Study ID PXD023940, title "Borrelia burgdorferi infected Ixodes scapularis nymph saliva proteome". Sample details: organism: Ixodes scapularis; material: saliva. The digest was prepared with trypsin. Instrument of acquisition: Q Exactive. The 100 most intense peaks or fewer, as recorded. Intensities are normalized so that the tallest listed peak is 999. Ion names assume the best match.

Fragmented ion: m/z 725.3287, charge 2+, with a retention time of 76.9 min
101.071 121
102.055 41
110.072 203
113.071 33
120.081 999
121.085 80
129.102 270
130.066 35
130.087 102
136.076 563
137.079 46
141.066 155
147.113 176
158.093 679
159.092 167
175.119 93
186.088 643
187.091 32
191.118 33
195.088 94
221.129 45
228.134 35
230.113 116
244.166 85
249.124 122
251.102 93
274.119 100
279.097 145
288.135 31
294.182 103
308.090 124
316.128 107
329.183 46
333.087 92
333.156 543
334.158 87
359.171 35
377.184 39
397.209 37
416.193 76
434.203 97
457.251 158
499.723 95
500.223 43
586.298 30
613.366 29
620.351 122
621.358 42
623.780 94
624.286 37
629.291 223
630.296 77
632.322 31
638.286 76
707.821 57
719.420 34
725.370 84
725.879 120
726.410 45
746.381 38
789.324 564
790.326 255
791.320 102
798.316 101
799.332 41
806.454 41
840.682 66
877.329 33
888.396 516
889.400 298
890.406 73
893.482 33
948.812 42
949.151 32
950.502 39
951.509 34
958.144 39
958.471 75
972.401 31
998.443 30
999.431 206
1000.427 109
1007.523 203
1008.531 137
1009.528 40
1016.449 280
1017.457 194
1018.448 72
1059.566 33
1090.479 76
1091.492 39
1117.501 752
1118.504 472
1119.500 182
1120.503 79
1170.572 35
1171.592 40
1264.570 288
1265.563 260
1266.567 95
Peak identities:
101.071	Imm-Q
120.081	Imm-F
121.085	Imm-F isotope
129.102	y1-H2O
130.087	y1-NH3
136.076	Imm-Y
137.079	Imm-Y isotope
147.113	y1
158.093	a2
186.088	b2
187.091	b2 isotope
221.129	int FT-CO
228.134	int QV
230.113	int TQ
249.124	int FT
251.102	int DY-CO
279.097	int DY
294.182	y2
316.128	b3-NH3
329.183	int TQV
333.087	int C(+57.02)GD
333.156	b3
334.158	b3 isotope
359.171	int FTQ-H2O
377.184	int FTQ
416.193	b4-H2O
434.203	b4
457.251	y3
499.723	y8-H2O²⁺
500.223	y8-H2O²⁺ isotope
623.780	y10-H2O²⁺
624.286	y10-H2O²⁺ isotope
629.291	y5
630.296	y5 isotope
789.324	y6
790.326	y6 isotope
888.396	y7
889.400	y7 isotope
890.406	y7 2nd isotope
998.443	y8-H2O
999.431	y8-NH3
1000.427	y8-NH3 isotope
1016.449	y8
1017.457	y8 isotope
1117.501	y9
1118.504	y9 isotope
1119.500	y9 2nd isotope
1120.503	y9 3rd isotope
1264.570	y10
1265.563	y10 isotope
1266.567	y10 2nd isotope
Peptide matches:
* NAFTQVC(+57.02)GDYFK (99%)
Monoisotopic mass: 1448.6395 Da; Error: +2.3 ppm; Share of listed intensity explained: 77%; Bonds covered: 9 of 11; Taxon: Ixodes scapularis